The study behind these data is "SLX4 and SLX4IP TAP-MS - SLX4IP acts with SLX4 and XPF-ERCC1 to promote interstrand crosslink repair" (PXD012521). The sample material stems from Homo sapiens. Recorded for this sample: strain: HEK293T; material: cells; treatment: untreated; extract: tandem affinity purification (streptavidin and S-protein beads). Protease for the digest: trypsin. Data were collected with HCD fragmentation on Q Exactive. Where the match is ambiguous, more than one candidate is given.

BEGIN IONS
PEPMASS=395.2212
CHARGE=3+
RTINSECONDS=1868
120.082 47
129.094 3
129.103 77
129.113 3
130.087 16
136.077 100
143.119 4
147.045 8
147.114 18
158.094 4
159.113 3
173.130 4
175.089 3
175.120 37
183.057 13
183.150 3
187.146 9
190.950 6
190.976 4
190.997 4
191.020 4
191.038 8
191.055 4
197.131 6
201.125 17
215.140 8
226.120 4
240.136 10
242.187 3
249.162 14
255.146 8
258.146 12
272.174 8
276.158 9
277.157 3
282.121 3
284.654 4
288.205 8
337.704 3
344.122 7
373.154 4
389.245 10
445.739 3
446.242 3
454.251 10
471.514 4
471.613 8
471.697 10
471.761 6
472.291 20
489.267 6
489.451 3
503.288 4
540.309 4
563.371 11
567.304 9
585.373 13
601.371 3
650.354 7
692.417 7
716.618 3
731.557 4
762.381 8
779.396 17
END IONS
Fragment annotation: y1 +K = 147.114 | y2 +E = 276.158 | y3 +L = 389.245 | y4 +N = 503.288 | y5 +F = 650.354 | y6 +E = 779.396 | y7^2+ +K = 454.251 | b2 +YL = 277.157 | y1-H2O = 129.103 | y1-NH3 = 130.087 | y2-H2O = 258.146 | y6-NH3 = 762.381 | b7-H2O^2+ = 445.739 | b7-NH3^2+ = 446.242 | a2 = 249.162 | int(LK) = 242.187 | F immonium = 120.082 | Y immonium = 136.077
First choice: YLKEFNLEK (prob. 99%)
Formula: C56H86N12O16; Calculated monoisotopic mass: 1182.6285 Da; Mass error: +11.2 ppm; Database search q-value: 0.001; Order not shown by the fragments: Y1-L2